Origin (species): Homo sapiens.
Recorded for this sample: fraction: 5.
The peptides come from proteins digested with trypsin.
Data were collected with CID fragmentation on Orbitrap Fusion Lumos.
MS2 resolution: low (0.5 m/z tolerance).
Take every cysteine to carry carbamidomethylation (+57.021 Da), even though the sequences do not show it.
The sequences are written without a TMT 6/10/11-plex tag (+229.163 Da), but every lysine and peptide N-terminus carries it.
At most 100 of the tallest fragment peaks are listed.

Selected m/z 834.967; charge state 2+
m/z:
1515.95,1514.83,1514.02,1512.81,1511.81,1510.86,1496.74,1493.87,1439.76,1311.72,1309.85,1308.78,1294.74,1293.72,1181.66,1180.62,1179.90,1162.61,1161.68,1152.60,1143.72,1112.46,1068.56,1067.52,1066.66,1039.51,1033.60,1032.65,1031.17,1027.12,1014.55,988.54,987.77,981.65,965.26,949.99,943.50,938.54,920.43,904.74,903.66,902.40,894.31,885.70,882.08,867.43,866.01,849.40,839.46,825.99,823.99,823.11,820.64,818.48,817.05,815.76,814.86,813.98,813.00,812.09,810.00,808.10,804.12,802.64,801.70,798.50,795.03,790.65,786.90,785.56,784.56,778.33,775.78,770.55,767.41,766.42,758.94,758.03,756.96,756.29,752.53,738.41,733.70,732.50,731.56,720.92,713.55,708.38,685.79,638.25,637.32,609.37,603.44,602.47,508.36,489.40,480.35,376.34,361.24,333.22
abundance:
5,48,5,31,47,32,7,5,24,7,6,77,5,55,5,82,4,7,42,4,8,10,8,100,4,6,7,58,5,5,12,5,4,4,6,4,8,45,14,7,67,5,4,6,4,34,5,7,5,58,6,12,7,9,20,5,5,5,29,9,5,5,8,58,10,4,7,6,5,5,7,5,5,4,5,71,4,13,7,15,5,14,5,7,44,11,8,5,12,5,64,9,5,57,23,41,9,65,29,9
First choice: MFEETAELLK
ID confidence: 99%
Other candidates: none in contention
PTMs: only the fixed ones; Share of listed intensity explained: 69%; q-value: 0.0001; Source protein: Centrosomal protein of 44 kDa (CEP44, Q9C0F1); Residues: 375-384; Species: Homo sapiens; Measured neutral mass: 1667.919 Da
Assigned peaks:
ion	m/z
a1	333.22
b1	361.24
y1	376.34
a2	480.35
y2	489.40
b2	508.36
y3	602.47
y3 isotope	603.44
a3	609.37
b3	637.32
b3 isotope	638.25
y4-H2O	713.55
y4	731.56
y4 isotope	732.50
a4	738.41
b4	766.42
b4 isotope	767.41
y5-H2O	784.56
y5	802.64
precursor-H2O++	825.99
a5	839.46
b5-H2O	849.40
b5	867.43
y6-H2O	885.70
y6	903.66
y6 isotope	904.74
b6-H2O	920.43
b6	938.54
y7	1032.65
y7 isotope	1033.60
a7	1039.51
b7	1067.52
b7 isotope	1068.56
y8-H2O	1143.72
a8	1152.60
y8	1161.68
b8	1180.62
b8 isotope	1181.66
b9	1293.72
b9 isotope	1294.74
y9	1308.78
y9 isotope	1309.85